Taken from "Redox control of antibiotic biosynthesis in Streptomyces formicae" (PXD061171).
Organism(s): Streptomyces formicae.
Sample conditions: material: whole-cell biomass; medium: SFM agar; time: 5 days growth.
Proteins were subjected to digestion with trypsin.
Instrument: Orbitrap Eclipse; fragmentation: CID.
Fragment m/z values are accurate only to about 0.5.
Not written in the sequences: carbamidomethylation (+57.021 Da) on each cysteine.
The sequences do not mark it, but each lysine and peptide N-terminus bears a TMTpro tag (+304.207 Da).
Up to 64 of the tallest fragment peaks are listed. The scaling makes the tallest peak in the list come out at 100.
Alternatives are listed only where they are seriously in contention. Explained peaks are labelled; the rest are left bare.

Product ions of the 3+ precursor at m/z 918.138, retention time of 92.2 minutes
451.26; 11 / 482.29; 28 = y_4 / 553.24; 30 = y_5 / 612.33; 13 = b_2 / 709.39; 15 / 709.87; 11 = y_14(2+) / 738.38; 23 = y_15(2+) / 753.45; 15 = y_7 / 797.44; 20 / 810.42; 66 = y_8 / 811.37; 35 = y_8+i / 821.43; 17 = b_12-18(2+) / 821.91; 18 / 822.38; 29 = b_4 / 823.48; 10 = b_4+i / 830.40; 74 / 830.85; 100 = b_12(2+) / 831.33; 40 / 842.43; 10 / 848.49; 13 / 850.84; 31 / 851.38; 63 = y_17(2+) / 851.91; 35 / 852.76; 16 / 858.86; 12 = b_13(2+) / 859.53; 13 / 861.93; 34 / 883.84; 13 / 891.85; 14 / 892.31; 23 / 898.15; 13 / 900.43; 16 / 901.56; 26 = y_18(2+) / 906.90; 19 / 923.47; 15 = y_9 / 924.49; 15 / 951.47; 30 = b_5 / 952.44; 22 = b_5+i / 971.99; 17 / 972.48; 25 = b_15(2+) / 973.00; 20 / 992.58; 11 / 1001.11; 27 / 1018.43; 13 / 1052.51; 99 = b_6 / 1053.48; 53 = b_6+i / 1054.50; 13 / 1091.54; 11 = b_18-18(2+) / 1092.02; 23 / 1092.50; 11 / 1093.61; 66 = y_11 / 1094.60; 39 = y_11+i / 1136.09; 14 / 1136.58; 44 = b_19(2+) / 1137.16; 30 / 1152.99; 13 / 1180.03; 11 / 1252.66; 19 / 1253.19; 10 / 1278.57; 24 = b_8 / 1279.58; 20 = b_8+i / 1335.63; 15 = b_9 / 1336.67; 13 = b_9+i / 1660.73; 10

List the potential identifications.
1. M(ox)CPIETPEGPNIGLIGSLASYGR | 99%

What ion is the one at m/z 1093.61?
The identity of the m/z 1093.61 peak is y_11: the last 11 residues (GLIGSLASYGR), charge 1+.